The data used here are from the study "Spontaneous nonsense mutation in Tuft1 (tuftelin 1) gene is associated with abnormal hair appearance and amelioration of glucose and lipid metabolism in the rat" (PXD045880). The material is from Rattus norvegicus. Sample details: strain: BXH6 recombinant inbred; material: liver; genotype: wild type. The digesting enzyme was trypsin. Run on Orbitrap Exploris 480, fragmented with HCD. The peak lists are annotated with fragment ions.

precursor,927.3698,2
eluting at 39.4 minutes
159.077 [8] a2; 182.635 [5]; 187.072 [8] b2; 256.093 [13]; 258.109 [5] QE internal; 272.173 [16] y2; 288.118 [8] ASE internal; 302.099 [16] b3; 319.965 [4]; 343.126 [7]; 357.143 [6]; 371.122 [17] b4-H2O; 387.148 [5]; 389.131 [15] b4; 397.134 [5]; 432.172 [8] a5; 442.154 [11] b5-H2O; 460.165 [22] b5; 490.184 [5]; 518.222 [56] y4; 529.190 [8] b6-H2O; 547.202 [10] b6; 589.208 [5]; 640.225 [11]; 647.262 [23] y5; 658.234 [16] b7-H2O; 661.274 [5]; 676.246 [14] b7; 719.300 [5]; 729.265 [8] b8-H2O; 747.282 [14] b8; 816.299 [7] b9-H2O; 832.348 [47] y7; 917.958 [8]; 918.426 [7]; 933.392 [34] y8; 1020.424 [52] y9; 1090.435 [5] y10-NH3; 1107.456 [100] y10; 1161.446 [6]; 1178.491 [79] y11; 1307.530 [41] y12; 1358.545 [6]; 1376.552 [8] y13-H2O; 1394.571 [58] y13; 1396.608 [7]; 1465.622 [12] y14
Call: ADDSASEASSTGQEPC(+45.99)PR (99%)
Calculated mass: 1852.7204 Da
Error: +2.5 ppm
Backbone bonds with an ion: 13 of 17
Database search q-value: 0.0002
Source protein: Kelch domain containing 4 (Klhdc4, D3ZU48)
Taxon: Rattus norvegicus
Precursor neutral mass: 1852.725 Da